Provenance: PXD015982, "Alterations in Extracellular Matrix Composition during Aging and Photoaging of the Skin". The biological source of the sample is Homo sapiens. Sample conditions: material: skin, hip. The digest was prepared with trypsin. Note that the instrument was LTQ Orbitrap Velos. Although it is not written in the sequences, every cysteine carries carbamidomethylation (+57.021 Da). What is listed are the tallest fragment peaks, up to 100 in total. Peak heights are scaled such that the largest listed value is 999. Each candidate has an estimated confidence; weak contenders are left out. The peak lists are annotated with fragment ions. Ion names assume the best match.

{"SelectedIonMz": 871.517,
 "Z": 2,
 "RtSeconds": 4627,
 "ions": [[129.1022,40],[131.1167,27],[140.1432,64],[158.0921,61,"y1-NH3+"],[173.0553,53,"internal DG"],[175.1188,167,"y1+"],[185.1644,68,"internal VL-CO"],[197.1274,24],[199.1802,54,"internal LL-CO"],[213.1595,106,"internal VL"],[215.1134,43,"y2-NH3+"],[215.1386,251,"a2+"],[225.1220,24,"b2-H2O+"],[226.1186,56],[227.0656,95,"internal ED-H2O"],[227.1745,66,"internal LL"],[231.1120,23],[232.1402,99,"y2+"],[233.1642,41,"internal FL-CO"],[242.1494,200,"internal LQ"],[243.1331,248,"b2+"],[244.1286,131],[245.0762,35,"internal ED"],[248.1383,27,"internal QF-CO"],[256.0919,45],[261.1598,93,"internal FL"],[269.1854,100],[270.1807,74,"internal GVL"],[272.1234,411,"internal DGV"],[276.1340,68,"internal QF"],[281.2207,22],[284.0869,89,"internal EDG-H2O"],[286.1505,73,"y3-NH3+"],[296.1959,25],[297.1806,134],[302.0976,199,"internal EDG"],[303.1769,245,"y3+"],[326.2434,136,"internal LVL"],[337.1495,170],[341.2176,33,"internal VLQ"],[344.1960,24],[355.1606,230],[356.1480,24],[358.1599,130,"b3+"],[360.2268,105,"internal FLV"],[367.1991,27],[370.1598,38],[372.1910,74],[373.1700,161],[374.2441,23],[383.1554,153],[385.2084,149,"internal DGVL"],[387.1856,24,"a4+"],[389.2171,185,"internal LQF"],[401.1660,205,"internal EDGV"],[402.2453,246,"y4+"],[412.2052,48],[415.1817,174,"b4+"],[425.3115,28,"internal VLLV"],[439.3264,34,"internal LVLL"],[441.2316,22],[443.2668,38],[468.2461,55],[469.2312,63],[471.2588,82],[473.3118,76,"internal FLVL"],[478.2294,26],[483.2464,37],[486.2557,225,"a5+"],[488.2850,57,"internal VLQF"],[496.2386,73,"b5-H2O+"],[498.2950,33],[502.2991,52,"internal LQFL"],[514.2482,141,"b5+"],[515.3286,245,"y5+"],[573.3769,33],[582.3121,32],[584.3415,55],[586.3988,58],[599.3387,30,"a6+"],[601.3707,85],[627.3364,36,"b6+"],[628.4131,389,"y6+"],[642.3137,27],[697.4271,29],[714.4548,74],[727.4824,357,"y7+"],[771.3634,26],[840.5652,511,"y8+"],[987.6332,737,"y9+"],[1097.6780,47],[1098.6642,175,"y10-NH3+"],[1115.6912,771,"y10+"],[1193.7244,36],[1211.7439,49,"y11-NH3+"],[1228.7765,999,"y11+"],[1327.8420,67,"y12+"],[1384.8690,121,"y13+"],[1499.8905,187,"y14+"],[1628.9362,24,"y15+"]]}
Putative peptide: IEDGVLQFLVLLVAGR
Certainty: very high, 99%
Runners-up: none found
Modifications: none; Formula: C81H136N20O22; Calculated monoisotopic mass: 1741.0138 Da; Share of listed intensity explained: 79%; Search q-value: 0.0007; Species: Homo sapiens; Residues whose order the peaks leave open: none